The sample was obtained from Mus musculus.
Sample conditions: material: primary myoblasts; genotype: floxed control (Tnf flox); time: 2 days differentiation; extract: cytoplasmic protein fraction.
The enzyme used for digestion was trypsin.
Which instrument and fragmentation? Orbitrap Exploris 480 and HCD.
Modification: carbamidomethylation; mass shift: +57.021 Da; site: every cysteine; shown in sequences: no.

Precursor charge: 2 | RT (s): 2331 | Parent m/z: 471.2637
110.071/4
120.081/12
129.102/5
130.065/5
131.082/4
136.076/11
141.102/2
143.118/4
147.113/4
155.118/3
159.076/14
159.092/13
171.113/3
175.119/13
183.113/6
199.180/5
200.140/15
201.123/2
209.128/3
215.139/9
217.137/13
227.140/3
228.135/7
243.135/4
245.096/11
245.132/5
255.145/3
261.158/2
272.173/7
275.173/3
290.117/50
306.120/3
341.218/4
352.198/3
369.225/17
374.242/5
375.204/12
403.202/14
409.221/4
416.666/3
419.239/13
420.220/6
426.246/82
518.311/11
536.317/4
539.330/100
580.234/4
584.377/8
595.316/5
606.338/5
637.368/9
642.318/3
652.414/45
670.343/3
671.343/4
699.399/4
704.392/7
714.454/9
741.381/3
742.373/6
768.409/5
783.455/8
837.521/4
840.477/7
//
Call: TGMIIGPPR
Certainty: probable
Modifications: none | Calculated mass: 940.5164 Da | Precursor error: -3.8 ppm | Neutral mass: 940.513 Da | Specificity: one end was not made by the enzyme | Residues the ladder does not order: none
Matched peaks:
131.082,a2
143.118,int IG-CO
159.076,b2
171.113,int IG
175.119,y1
217.137,int MI-CO
245.132,int MI
255.145,y2-NH3
272.173,y2
290.117,b3
352.198,y3-NH3
369.225,y3
375.204,a4
403.202,b4
409.221,y4-NH3
426.246,y4
539.330,y5
652.414,y6
783.455,y7
840.477,y8